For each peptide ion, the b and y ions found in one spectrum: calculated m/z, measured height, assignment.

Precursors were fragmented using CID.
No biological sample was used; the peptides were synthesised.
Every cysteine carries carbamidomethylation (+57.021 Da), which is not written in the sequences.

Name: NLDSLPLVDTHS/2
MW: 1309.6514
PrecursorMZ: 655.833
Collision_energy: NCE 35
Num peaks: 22
228.134 10 b(2)+
243.109 2 y(2)+
343.161 4 b(3)+
344.156 3 y(3)+
430.193 8 b(4)+
441.240 2 y(8)++
459.183 14 y(4)+
484.756 2 y(9)++
542.269 2 y(10)++
543.277 31 b(5)+
558.252 7 y(5)+
598.812 9 y(11)++
603.312 6 b(11)++
640.330 9 b(6)+
671.336 4 y(6)+
753.414 5 b(7)+
768.389 100 y(7)+
852.483 16 b(8)+
881.473 10 y(8)+
967.509 2 b(9)+
968.505 15 y(9)+
1083.532 31 y(10)+

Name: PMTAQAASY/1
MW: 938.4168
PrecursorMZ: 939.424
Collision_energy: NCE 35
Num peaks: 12
330.148 12 b(3)+
340.150 3 y(3)+
401.185 13 b(4)+
411.187 4 y(4)+
529.244 62 b(5)+
539.246 16 y(5)+
600.281 68 b(6)+
610.283 8 y(6)+
671.318 100 b(7)+
711.331 6 y(7)+
758.350 83 b(8)+
842.371 1 y(8)+

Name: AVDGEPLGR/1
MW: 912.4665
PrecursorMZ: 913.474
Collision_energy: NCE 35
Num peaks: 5
442.277 31 y(4)+
628.341 100 y(6)+
739.362 2 b(8)+
743.368 2 y(7)+
842.437 1 y(8)+

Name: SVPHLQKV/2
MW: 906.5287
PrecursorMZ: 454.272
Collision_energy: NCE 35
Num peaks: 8
187.108 6 b(2)+
246.181 1 y(2)+
361.221 100 y(6)++
395.732 3 b(7)++
487.324 2 y(4)+
624.383 1 y(5)+
662.362 3 b(6)+
721.436 23 y(6)+

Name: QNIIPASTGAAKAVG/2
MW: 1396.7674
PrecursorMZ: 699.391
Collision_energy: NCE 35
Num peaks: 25
243.109 2 b(2)+
356.193 16 b(3)+
374.240 2 y(4)+
445.277 2 y(5)+
465.256 1 y(11)++
469.277 24 b(4)+
516.314 1 y(6)+
566.330 1 b(5)+
573.336 4 y(7)+
578.340 1 y(13)++
612.341 15 b(13)++
635.362 2 y(14)++
637.367 2 b(6)+
661.875 50 b(14)++
674.383 3 y(8)+
724.399 1 b(7)+
761.415 4 y(9)+
825.446 2 b(8)+
832.452 2 y(10)+
929.505 100 y(11)+
953.505 2 b(10)+
1024.542 4 b(11)+
1042.589 4 y(12)+
1152.637 2 b(12)+
1223.674 1 b(13)+

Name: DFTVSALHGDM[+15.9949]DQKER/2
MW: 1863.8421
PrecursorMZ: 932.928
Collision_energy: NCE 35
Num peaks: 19
560.315 67 y(4)+
566.246 13 y(9)++
621.288 7 b(6)+
658.307 13 y(11)++
675.342 7 y(5)+
701.823 33 y(12)++
734.372 13 b(7)+
751.357 13 y(13)++
801.881 27 y(14)++
822.377 47 y(6)+
871.431 47 b(8)+
875.415 53 y(15)++
994.426 100 y(8)+
1043.479 60 b(10)+
1131.485 100 y(9)+
1244.569 33 y(10)+
1305.542 47 b(12)+
1315.606 13 y(11)+
1402.638 20 y(12)+

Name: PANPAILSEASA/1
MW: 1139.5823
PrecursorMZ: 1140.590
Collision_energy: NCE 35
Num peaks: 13
451.230 7 b(5)+
464.199 5 y(5)+
564.314 29 b(6)+
577.283 2 y(6)+
677.398 45 b(7)+
690.367 4 y(7)+
761.404 1 y(8)+
764.430 14 b(8)+
858.457 32 y(9)+
893.473 43 b(9)+
964.510 100 b(10)+
972.500 6 y(10)+
1051.542 85 b(11)+

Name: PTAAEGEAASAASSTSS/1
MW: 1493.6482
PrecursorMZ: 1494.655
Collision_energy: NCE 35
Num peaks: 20
468.194 7 y(5)+
470.225 12 b(5)+
527.246 18 b(6)+
539.231 4 y(6)+
610.268 16 y(7)+
656.289 28 b(7)+
727.326 21 b(8)+
768.337 12 y(9)+
798.363 83 b(9)+
885.395 42 b(10)+
956.432 45 b(11)+
1025.438 28 y(12)+
1027.469 80 b(12)+
1114.501 78 b(13)+
1154.481 10 y(13)+
1201.533 41 b(14)+
1225.518 38 y(14)+
1296.555 20 y(15)+
1302.581 42 b(15)+
1389.613 100 b(16)+

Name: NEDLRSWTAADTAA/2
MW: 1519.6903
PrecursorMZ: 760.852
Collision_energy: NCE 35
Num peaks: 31
244.093 3 b(2)+
262.140 2 y(3)+
359.120 11 b(3)+
377.167 5 y(4)+
448.204 7 y(5)+
472.204 2 b(4)+
501.736 2 b(8)++
519.241 7 y(6)+
525.254 2 y(10)++
537.254 4 b(9)++
572.773 6 b(10)++
581.796 3 y(11)++
620.289 14 y(7)+
628.305 12 b(5)+
630.286 16 b(11)++
639.310 3 y(12)++
680.810 94 b(12)++
703.831 7 y(13)++
715.337 18 b(6)+
716.329 100 b(13)++
806.368 3 y(8)+
893.400 5 y(9)+
901.416 24 b(7)+
1002.464 24 b(8)+
1049.501 4 y(10)+
1073.501 28 b(9)+
1144.538 37 b(10)+
1162.585 2 y(11)+
1259.565 14 b(11)+
1277.612 4 y(12)+
1360.613 1 b(12)+

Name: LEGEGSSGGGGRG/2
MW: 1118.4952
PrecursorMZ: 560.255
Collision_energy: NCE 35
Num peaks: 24
243.134 29 b(2)+
274.133 1 y(7)++
289.162 5 y(3)+
300.155 7 b(3)+
346.183 10 y(4)+
403.205 16 y(5)+
410.681 2 y(10)++
429.198 19 b(4)+
439.192 47 y(11)++
460.226 34 y(6)+
486.219 8 b(5)+
503.713 28 y(12)++
522.739 21 b(12)++
547.258 30 y(7)+
573.251 2 b(6)+
634.290 21 y(8)+
660.284 5 b(7)+
691.312 69 y(9)+
717.305 3 b(8)+
774.326 3 b(9)+
820.354 8 y(10)+
831.348 1 b(10)+
877.376 100 y(11)+
1006.418 4 y(12)+

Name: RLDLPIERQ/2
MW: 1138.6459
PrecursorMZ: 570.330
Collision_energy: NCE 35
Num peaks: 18
270.192 7 b(2)+
298.182 3 b(5)++
303.178 3 y(2)+
385.219 65 b(3)+
419.245 1 b(7)++
432.220 1 y(3)+
492.280 11 y(8)++
497.296 47 b(8)++
498.303 17 b(4)+
545.304 3 y(4)+
595.356 4 b(5)+
642.357 12 y(5)+
708.440 9 b(6)+
755.441 100 y(6)+
837.483 16 b(7)+
870.468 3 y(7)+
983.552 8 y(8)+
993.584 1 b(8)+

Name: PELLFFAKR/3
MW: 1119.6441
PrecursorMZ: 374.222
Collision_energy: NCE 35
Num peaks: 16
175.119 14 y(1)+
187.629 5 y(3)++
227.103 28 b(2)+
261.163 36 y(4)++
303.214 36 y(2)+
334.698 31 y(5)++
340.187 8 b(3)+
374.251 3 y(3)+
447.782 100 y(7)++
453.271 14 b(4)+
512.303 64 y(8)++
521.319 32 y(4)+
600.339 14 b(5)+
668.388 18 y(5)+
747.408 2 b(6)+
781.472 2 y(6)+

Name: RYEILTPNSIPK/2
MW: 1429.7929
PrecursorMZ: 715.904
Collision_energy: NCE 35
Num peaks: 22
244.166 22 y(2)+
357.250 1 y(3)+
444.282 2 y(4)+
449.214 3 b(3)+
537.783 7 b(9)++
558.325 2 y(5)+
562.298 4 b(4)+
594.325 1 b(10)++
637.853 5 y(11)++
642.851 3 b(11)++
655.377 8 y(6)+
675.382 11 b(5)+
756.425 3 y(7)+
776.430 28 b(6)+
869.509 2 y(8)+
873.483 2 b(7)+
982.593 4 y(9)+
987.526 4 b(8)+
1074.558 12 b(9)+
1187.642 100 b(10)+
1274.699 2 y(11)+
1284.695 2 b(11)+

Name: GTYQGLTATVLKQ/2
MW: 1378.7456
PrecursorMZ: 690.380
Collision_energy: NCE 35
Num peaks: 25
275.171 43 y(2)+
322.140 2 b(3)+
388.255 37 y(3)+
450.198 9 b(4)+
465.785 5 y(9)++
487.324 29 y(4)+
507.220 5 b(5)+
529.814 6 y(10)++
588.372 49 y(5)+
611.346 44 y(11)++
617.346 53 b(12)++
620.304 22 b(6)+
659.409 54 y(6)+
661.869 11 y(12)++
721.352 11 b(7)+
760.456 46 y(7)+
792.389 18 b(8)+
873.540 19 y(8)+
893.436 16 b(9)+
930.562 56 y(9)+
992.505 28 b(10)+
1058.620 12 y(10)+
1105.589 68 b(11)+
1221.684 2 y(11)+
1233.684 100 b(12)+